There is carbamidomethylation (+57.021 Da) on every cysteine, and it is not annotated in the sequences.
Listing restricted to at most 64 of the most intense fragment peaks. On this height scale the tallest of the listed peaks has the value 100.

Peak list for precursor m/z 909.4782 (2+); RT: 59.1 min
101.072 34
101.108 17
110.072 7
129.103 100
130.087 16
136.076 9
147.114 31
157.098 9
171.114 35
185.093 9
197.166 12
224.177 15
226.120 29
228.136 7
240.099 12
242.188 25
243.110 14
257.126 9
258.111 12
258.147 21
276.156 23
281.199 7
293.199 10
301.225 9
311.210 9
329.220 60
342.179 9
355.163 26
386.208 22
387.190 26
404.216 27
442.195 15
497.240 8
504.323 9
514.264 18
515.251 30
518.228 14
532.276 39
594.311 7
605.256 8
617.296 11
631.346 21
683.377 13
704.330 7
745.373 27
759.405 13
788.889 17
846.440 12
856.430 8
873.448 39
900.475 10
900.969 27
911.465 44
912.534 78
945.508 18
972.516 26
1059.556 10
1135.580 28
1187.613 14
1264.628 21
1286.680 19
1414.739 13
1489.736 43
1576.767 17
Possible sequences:
* KLSPQEYVNQVQQEK, 99%
Chemical formula: C79H128N22O27
Monoisotopic mass: 1816.9319 Da
Precursor error: +5.5 ppm
Intensity explained: 83%
Protein: Small ribosomal subunit protein uS10m (RSM10, Q5ADT9)
Protein's organism: Candida albicans
Cleavage: one end was not made by the enzyme
Order not fixed by the main ion series: K1-L2, P4-Q5
Fragment annotation: y1 = 147.11, y2 = 276.16, y3 = 404.22, y4 = 532.28, y5 = 631.35, y6 = 759.41, y7 = 873.45, y8 = 972.52, y9 = 1135.58, y10 = 1264.63, y12 = 1489.74, y12(2+) = 745.37, y13 = 1576.77, y13(2+) = 788.89, b2 = 242.19, b3 = 329.22, b6 = 683.38, b7 = 846.44, b8 = 945.51, b9 = 1059.56, b10 = 1187.61, b10(2+) = 594.31, b11 = 1286.68, b12 = 1414.74, y1-H2O = 129.10, y1-NH3 = 130.09, y2-H2O = 258.15, y3-H2O = 386.21, y3-NH3 = 387.19, y4-H2O = 514.26, y4-NH3 = 515.25, b2-H2O = 224.18, b3-H2O = 311.21, a1 = 101.11, a3 = 301.23, precursor-H2O(2+) = 900.48, precursor-NH3(2+) = 900.97, internal SP-CO = 157.10, internal SP = 185.09, internal PQ = 226.12, internal QV = 228.14, internal QE-H2O = 240.10, internal NQ = 243.11, internal QQ = 257.13, internal QE = 258.11, internal VNQ = 342.18, internal PQE = 355.16, internal SPQE = 442.20, internal PQEY = 518.23, internal PQEYV = 617.30, imm(Q) = 101.07, imm(Y) = 136.08

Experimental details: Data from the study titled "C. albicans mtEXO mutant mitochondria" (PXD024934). In terms of species, the sample is from Candida albicans. Cleavage enzyme: trypsin. Acquisition details: instrument LTQ Orbitrap Elite, fragmentation HCD.